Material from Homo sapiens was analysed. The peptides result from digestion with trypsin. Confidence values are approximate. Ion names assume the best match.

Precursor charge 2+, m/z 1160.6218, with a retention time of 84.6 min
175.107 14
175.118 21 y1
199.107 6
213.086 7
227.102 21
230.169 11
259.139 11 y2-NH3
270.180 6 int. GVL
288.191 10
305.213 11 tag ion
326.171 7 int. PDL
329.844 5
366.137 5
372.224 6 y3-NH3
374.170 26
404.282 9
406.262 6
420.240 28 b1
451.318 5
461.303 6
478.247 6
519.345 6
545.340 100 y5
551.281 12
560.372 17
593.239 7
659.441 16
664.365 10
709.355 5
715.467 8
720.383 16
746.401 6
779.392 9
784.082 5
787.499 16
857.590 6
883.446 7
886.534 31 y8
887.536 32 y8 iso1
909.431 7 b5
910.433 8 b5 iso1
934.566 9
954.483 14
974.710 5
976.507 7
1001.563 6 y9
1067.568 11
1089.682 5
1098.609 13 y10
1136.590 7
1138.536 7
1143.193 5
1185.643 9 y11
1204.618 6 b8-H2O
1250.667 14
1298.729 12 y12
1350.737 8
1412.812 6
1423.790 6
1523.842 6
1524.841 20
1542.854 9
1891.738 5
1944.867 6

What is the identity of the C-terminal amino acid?
The residue is arginine (R).

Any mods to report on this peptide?
Yes, as follows: a TMTpro tag on the N-terminus and oxidation on M2.

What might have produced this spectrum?
1) [+304.2071]-DM[+15.9949]IDNLLSPDLIDGVLTR - high

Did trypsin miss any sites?
None present.

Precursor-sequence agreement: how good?
Compared with the calculated m/z (1160.6231), the error amounts to -1.1 ppm.